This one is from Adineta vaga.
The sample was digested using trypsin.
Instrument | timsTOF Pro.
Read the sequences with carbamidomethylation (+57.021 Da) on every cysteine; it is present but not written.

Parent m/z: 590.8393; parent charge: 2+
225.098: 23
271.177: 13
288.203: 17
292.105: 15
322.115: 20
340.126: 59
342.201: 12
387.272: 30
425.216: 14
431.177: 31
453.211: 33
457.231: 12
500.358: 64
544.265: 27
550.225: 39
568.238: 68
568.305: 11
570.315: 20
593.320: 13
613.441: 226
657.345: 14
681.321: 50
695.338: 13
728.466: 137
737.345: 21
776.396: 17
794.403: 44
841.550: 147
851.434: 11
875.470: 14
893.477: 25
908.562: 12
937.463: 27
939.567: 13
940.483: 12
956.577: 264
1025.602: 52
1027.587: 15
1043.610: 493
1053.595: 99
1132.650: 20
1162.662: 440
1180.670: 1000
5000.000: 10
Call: HSDIDILVIR [likely]; else HSDIDIIVIR [unlikely]
Fragment matches (top candidate): [(225.098, "b2"), (271.177, "y2-NH3"), (288.203, "y2"), (322.115, "b3-H2O"), (340.126, "b3"), (342.201, "int(IDI)"), (387.272, "y3"), (425.216, "a4"), (431.177, "int(SDID)"), (453.211, "b4"), (457.231, "int(DIDI)"), (500.358, "y4"), (550.225, "b5-H2O"), (568.238, "b5"), (613.441, "y5"), (681.321, "b6"), (728.466, "y6"), (776.396, "b7-H2O"), (794.403, "b7"), (841.550, "y7"), (875.470, "b8-H2O"), (893.477, "b8"), (956.577, "y8"), (1025.602, "y9-H2O"), (1043.610, "y9"), (1180.670, "precursor")]